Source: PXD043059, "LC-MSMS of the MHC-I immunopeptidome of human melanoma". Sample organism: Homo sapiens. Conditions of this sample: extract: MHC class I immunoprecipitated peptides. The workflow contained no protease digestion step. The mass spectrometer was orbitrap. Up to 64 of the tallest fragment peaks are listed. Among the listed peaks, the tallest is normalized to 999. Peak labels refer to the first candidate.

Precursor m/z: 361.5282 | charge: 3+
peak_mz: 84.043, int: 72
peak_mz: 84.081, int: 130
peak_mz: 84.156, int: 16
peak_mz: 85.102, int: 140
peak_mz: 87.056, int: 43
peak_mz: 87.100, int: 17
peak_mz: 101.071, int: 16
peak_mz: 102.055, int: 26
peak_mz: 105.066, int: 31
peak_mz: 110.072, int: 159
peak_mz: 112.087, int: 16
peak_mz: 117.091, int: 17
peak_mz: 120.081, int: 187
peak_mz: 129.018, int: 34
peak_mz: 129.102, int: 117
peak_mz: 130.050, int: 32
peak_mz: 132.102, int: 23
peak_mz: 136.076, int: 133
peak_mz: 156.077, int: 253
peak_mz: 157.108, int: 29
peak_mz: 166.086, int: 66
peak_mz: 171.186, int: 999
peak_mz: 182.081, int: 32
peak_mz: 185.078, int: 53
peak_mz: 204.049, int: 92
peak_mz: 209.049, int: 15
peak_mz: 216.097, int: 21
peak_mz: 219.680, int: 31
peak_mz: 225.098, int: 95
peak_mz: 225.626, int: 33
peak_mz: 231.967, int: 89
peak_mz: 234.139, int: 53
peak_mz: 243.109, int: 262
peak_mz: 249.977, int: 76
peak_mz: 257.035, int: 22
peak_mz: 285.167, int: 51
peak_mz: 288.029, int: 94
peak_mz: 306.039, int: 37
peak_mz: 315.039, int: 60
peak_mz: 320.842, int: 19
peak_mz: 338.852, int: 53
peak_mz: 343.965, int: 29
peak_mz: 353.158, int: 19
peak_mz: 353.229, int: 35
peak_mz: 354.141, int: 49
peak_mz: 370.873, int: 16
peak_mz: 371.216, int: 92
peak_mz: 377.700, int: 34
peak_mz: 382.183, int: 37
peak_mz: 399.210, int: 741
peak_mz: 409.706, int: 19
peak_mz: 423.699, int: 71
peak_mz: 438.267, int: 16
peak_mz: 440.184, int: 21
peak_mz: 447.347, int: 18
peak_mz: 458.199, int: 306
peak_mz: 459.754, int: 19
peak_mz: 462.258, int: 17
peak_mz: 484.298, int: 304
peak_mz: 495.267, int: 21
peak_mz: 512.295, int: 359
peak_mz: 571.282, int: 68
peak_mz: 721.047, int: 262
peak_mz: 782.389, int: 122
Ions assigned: y1 +H (156.077), y2 +S (243.109), y4 +SQ (458.199), y5 +L (571.282), b2 +RQ (285.167), b3 +N (399.210), b4 +L (512.295), y2-H2O (225.098), y3-H2O (353.158), y3-NH3 (354.141), y4-H2O (440.184), b3-NH3 (382.183), b4-NH3 (495.267), a3 (371.216), a4 (484.298), imm Q-NH3 (84.043), imm N (87.056), imm Q (101.071), imm H (110.072), imm R-NH3 (112.087)
Putative IDs:
1. RQNLLSQSH	99%
Formula: C44H75N17O15; Calculated monoisotopic mass: 1081.5629 Da; Error: -0.1 ppm; Matched intensity: 47%; Bonds covered: 6 of 8; From protein: Spectrin beta chain, non-erythrocytic 1 (SPTBN1, Q01082)